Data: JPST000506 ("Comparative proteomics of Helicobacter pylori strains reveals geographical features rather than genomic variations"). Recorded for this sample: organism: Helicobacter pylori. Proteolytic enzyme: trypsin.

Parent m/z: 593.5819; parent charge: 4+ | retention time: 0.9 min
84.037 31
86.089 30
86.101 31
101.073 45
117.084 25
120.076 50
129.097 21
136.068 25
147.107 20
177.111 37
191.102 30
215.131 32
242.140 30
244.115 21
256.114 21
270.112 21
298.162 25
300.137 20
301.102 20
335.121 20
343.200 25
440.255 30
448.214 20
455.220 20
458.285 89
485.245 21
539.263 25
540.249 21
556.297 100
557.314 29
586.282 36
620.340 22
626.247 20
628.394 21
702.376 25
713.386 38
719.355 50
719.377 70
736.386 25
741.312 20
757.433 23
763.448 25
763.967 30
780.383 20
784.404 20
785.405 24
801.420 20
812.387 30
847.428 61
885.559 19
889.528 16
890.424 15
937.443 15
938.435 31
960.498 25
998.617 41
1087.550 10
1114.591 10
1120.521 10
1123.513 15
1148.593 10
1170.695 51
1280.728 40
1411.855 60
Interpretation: KINEAYQILQTALKEGLPTLK
Certainty: 0.90
PTMs: none
Monoisotopic mass: 2370.3522 Da
Source protein: BabA (babA, Q17SX3)
Location: 175-195
Fragment assignments: 458.285 -> y_4 | 628.394 -> y_6 | 757.433 -> y_7 | 998.617 -> y_9 | 1170.695 -> y_11 | 1411.855 -> y_13 | 556.297 -> b_5 | 719.377 -> b_6 | 847.428 -> b_7 | 960.498 -> b_8 | 1280.728 -> y_12-H2O